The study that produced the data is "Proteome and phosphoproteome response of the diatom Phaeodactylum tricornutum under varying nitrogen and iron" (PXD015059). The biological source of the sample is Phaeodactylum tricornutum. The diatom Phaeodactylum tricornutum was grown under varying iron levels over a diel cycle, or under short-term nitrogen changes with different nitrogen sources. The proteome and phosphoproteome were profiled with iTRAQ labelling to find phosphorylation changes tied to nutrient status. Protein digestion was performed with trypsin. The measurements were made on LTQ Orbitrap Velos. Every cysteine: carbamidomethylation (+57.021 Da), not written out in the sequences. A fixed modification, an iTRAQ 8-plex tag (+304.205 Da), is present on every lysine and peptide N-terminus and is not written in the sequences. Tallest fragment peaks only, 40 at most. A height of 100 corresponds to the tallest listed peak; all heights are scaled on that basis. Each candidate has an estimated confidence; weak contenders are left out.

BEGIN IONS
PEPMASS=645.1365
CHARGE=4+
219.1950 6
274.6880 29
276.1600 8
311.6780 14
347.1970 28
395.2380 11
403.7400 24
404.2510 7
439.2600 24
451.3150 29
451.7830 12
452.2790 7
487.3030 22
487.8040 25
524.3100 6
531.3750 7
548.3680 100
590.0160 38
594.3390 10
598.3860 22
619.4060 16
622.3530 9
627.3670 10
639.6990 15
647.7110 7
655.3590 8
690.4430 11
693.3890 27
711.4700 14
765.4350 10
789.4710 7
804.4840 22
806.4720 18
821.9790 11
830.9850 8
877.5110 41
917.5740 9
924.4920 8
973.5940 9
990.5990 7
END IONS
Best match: VM[Oxidation]AALALGTGLTQLLNAAPK
ID confidence: 99%
Elemental formula: C101[13C]14H201N29[15N]2O32S
Error: -0.6 ppm
Explained intensity: 46%
Bond coverage: 11 of 19
Order not fixed by the main ion series: V1-A3, G8-L14
Labelled peaks: y1 = 451.3150 | y2 = 548.3680 | y2++ = 274.6880 | y3 = 619.4060 | y4 = 690.4430 | y5 = 804.4840 | y6 = 917.5740 | b3 = 622.3530 | b4 = 693.3890 | b5 = 806.4720 | b6 = 877.5110 | b7 = 990.5990